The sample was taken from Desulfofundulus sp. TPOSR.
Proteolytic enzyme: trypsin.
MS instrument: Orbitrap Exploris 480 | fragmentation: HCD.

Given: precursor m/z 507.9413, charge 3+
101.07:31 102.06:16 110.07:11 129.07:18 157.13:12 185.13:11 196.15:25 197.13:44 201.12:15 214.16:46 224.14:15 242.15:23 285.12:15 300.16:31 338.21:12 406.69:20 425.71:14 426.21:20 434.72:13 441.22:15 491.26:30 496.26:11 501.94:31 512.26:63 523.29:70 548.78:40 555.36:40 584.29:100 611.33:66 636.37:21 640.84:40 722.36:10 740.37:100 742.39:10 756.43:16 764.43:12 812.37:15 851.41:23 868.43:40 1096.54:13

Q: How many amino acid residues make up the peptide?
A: Peptide length = 13 residues.

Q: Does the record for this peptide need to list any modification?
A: No.

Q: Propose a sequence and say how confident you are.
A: QIIADLQEVARHE - 99%

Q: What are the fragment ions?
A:
m/z 740.37: y(6)
m/z 584.29: y(10) 2+
m/z 523.29: b(5)-H2O
m/z 611.33: y(5)
m/z 512.26: y(4)
m/z 214.16: a(2)
m/z 868.43: y(7)
m/z 640.84: y(11) 2+
m/z 548.78: y(9) 2+
m/z 300.16: internal IAD
m/z 101.07: a(1)
m/z 501.94: precursor-H2O 3+
m/z 491.26: y(8) 2+
m/z 851.41: y(7)-NH3
m/z 242.15: b(2)
m/z 636.37: b(6)-H2O
m/z 426.21: y(7)-NH3 2+
m/z 102.06: E immonium
m/z 224.14: b(2)-H2O
m/z 285.12: y(2)
m/z 441.22: y(3)
m/z 425.71: y(7)-H2O 2+
m/z 434.72: y(7) 2+
m/z 1096.54: y(9)
m/z 338.21: b(3)-NH3
m/z 764.43: b(7)-H2O
m/z 157.13: internal IA-CO
m/z 110.07: H immonium
m/z 185.13: internal IA
m/z 722.36: y(6)-H2O